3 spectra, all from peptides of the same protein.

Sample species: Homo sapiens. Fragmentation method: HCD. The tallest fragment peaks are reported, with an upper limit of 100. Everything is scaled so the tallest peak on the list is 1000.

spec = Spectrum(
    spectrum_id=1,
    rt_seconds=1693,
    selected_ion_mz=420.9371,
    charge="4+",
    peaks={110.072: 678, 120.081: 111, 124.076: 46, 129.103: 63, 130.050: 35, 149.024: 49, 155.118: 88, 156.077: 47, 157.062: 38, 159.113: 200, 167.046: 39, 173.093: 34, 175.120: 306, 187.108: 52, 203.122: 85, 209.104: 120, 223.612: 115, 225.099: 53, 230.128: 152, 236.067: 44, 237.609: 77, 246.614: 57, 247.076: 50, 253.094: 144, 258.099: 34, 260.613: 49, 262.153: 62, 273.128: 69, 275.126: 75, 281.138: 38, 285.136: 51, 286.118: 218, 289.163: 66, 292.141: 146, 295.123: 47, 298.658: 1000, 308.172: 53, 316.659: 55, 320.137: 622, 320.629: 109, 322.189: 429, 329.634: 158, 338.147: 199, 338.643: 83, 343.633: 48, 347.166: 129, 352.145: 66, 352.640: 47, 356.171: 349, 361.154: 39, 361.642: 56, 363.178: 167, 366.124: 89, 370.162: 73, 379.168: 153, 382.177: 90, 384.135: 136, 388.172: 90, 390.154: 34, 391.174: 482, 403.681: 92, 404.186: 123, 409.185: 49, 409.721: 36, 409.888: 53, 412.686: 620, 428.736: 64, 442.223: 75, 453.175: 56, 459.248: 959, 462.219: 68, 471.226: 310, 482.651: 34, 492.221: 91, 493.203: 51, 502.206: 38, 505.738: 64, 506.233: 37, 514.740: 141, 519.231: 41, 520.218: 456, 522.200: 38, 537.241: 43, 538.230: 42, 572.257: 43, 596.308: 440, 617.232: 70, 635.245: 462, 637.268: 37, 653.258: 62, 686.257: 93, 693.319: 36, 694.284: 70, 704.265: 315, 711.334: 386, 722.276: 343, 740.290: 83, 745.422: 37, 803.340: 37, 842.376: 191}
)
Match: EAHAEDSVMDHHFR (prob. 0.99)
Annotation:
immonium H 110.072
immonium F 120.081
internal SV-CO 159.113
a2 173.093
y1 175.120
internal SV 187.108
internal AH 209.104
internal DH-CO 225.099
y3++ 230.128
internal MD 247.076
internal DH 253.094
b5-H2O++ 260.613
internal HH 275.126
internal HF 285.136
y4++ 298.658
b3-H2O 320.137
y2 322.189
b3 338.147
y5-H2O++ 347.166
y5++ 356.171
b7-H2O++ 361.642
internal MDH 384.135
internal DHH 390.154
b4-H2O 391.174
b4 409.185
y6-H2O++ 412.686
y3-NH3 442.223
internal HAED 453.175
y3 459.248
y7-H2O++ 462.219
y7++ 471.226
y8-H2O++ 505.738
y8-NH3++ 506.233
y8++ 514.740
b5-H2O 520.218
b5 538.230
y9++ 572.257
y4 596.308
b6-H2O 635.245
b6 653.258
y5-H2O 693.319
y5 711.334
b7-H2O 722.276
b7 740.290
y6 842.376

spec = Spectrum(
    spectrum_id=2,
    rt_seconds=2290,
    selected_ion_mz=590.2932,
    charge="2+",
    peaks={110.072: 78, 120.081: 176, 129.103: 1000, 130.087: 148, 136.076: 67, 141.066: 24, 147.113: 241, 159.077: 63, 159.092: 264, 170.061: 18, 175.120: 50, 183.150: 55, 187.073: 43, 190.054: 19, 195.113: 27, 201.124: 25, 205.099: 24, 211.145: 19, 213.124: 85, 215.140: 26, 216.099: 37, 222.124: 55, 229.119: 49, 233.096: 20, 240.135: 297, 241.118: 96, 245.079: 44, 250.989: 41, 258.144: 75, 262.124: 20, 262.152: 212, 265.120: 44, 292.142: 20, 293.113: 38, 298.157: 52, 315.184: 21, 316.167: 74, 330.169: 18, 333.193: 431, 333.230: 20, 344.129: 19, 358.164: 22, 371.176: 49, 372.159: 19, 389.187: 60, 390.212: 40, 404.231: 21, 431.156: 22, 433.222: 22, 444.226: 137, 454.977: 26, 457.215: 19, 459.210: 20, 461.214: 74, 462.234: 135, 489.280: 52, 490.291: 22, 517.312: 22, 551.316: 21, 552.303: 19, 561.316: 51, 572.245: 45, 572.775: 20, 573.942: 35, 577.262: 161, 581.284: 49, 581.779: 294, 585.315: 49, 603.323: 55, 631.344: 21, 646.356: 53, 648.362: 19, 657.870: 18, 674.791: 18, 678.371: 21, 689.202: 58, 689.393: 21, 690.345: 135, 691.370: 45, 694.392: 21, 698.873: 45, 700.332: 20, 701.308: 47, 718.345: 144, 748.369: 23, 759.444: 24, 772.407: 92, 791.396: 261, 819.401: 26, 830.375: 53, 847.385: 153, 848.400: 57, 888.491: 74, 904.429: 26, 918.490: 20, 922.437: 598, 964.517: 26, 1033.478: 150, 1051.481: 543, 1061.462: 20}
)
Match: KEMTLDEWK (prob. 0.99)
Annotation:
y1-H2O 129.103
y1-NH3 130.087
y1 147.113
immonium W 159.092
internal LD-CO 201.124
internal MT-CO 205.099
internal TL 215.140
internal LD 229.119
internal MT 233.096
b2-H2O 240.135
b2-NH3 241.118
internal DE 245.079
b2 258.144
y2-H2O 315.184
y2-NH3 316.167
internal TLD 330.169
y2 333.193
internal LDE 358.164
b3-H2O 371.176
b3-NH3 372.159
b3 389.187
internal DEW 431.156
y3-H2O 444.226
internal TLDE 459.210
y3 462.234
y4 577.262
precursor-H2O++ 581.284
precursor-NH3++ 581.779
b5-H2O 585.315
b5 603.323
y5 690.345
b6-H2O 700.332
b6-NH3 701.308
b6 718.345
y6 791.396
b7-NH3 830.375
b7 847.385
y7-H2O 904.429
y7 922.437
b8 1033.478
y8 1051.481

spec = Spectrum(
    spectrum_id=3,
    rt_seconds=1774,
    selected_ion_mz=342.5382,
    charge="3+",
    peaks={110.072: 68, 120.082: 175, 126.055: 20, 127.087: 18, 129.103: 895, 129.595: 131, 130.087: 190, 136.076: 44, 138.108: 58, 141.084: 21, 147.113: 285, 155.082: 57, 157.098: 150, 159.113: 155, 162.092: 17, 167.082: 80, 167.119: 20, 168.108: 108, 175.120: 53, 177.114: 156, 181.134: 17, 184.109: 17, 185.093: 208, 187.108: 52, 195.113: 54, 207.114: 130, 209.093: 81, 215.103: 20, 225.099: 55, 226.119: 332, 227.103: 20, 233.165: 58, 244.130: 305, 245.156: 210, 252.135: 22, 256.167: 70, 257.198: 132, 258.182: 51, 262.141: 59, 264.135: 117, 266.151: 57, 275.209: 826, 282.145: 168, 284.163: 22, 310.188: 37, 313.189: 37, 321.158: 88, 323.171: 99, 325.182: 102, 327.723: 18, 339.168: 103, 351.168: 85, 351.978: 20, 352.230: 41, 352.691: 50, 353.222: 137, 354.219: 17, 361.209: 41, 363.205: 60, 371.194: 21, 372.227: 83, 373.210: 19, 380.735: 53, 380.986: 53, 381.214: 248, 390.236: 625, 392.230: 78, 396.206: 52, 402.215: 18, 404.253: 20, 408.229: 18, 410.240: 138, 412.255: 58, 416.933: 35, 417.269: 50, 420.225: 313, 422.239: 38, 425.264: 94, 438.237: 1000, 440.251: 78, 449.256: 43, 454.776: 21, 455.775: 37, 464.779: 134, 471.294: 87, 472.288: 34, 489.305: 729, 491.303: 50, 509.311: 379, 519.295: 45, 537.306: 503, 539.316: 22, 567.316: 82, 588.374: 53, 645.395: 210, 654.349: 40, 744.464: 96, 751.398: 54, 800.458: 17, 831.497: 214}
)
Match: PPSVGVVDKK (prob. 0.99)
Annotation:
y1-H2O 129.103
y2-NH3++ 129.595
y1-NH3 130.087
y2++ 138.108
y1 147.113
internal VG 157.098
internal PS-H2O 167.082
a2 167.119
internal PS 185.093
y3-NH3++ 187.108
b2 195.113
internal VD 215.103
internal DK 244.130
y4++ 245.156
internal VGV 256.167
y2-H2O 257.198
y2-NH3 258.182
b3-H2O 264.135
internal PSV-H2O 266.151
y2 275.209
b3 282.145
internal PSV 284.163
y9+++ 310.188
a4 353.222
b4-H2O 363.205
internal GVVD 371.194
y3-H2O 372.227
y3-NH3 373.210
b4 381.214
y3 390.236
a5 410.240
b5-H2O 420.225
b5 438.237
b9++ 440.251
y9-H2O++ 455.775
y9++ 464.779
y4-H2O 471.294
y4 489.305
a6 509.311
b6-H2O 519.295
b6 537.306
internal PSVGVV 539.316
y5 588.374
y6 645.395
y7 744.464
b8 751.398
y8 831.497

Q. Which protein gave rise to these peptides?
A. SERPINE1 mRNA-binding protein 1 (SERBP1, Q8NC51).

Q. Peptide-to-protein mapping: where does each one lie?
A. PPSVGVVDKK (83-92), KEMTLDEWK (286-294), EAHAEDSVMDHHFR (332-345).

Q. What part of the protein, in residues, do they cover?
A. 33/408 residues (8%).